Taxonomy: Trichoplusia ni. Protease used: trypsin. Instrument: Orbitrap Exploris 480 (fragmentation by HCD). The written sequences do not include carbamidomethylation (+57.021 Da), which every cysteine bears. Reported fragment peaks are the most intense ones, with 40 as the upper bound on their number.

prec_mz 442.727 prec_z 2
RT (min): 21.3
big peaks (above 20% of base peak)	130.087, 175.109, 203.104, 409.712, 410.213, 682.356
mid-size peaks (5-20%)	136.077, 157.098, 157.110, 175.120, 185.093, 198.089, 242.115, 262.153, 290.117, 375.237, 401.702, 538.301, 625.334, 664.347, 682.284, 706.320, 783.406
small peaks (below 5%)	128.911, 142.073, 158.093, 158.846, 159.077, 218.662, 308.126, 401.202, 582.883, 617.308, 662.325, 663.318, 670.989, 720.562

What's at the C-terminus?
R = arginine.

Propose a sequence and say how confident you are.
TTGSYLSR, 99%

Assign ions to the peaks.
175.120  y1 +R
262.153  y2 +S
375.237  y3 +L
538.301  y4 +Y
625.334  y5 +S
682.356  y6 +G
783.406  y7 +T
203.104  b2 +TT
157.110  y1-H2O
158.093  y1-NH3
664.347  y6-H2O
185.093  b2-H2O
242.115  b3-H2O
175.109  a2
159.077  int TG
290.117  int GSY-H2O
308.126  int GSY
136.077  Y immonium

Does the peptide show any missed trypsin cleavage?
None.